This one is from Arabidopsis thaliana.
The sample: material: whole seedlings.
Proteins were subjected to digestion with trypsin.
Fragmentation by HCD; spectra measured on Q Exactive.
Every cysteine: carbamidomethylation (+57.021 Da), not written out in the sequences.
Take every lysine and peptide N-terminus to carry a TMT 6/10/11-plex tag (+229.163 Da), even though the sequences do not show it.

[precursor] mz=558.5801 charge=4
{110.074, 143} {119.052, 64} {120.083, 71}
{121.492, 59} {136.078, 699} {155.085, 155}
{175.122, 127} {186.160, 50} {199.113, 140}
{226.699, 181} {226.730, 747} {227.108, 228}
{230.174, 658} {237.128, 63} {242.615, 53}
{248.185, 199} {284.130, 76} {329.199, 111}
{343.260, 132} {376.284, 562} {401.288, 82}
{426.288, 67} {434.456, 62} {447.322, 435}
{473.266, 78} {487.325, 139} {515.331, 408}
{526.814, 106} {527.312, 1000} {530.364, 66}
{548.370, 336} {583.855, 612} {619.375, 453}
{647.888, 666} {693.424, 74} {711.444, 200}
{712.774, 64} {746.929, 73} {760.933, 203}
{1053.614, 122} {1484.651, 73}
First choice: KTYSDLAGPEYTAK - confident, 99%
Formula: C93[13C]12H166N19[15N]3O30
Precursor error: +20.5 ppm
Cleavages seen: 9 of 13
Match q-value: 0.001
Measured neutral mass: 2230.291 Da
Residues whose order the peaks leave open: K1-Y3, S4-D5, P9-E10
Fragment ions: 527.312 = b5(2+) | 136.078 = imm Y | 647.888 = b8(2+) | 230.174 = cleaved tag | 583.855 = b6(2+) | 376.284 = y1 | 619.375 = b7(2+) | 447.322 = y2 | 548.370 = y3 | 227.108 = internal PE | 760.933 = b10(2+) | 711.444 = y4 | 155.085 = internal GP | 199.113 = internal PE-CO | 1053.614 = b5 | 284.130 = internal GPE | 693.424 = y4-H2O | 426.288 = b3(2+) | 530.364 = y3-H2O